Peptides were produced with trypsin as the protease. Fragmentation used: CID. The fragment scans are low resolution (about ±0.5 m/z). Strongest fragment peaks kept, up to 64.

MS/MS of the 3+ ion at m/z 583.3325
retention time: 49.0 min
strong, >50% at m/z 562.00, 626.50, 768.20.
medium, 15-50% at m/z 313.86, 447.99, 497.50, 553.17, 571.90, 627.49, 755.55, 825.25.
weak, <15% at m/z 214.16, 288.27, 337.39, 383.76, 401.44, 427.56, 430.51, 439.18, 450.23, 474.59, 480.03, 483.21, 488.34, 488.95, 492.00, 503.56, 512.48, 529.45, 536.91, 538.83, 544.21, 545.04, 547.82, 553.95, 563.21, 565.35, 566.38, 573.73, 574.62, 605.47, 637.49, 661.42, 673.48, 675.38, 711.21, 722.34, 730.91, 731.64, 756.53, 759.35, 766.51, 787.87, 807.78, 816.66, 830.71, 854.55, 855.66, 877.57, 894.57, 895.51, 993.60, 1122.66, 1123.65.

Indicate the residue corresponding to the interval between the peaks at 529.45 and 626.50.
A difference of 97.05 is observed; it matches proline (P), residue mass 97.05.

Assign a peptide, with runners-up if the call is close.
VNGRPLEQVEPQILR
Estimated probability: 99%
Lower-ranked matches: none close

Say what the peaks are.
- 214.16: b2
- 288.27: y2
- 313.86: y5²⁺
- 401.44: y3
- 439.18: b8-H2O²⁺ or b8-NH3²⁺
- 447.99: b8²⁺
- 483.21: y8-H2O²⁺ or y8-NH3²⁺
- 492.00: y8²⁺
- 497.50: b9²⁺
- 529.45: y4
- 553.17: b10-H2O²⁺
- 562.00: b10²⁺
- 626.50: y5
- 627.49: y5 iso1
- 637.49: b6
- 661.42: y11²⁺
- 755.55: y6
- 756.53: y6 iso1
- 766.51: b7
- 768.20: y13²⁺
- 825.25: y14²⁺
- 854.55: y7
- 855.66: y7 iso1
- 894.57: b8
- 895.51: b8 iso1
- 993.60: b9
- 1122.66: b10
- 1123.65: b10 iso1

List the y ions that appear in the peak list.
y2, y3, y4, y5, y6, y7, y8, y11, y13 and y14.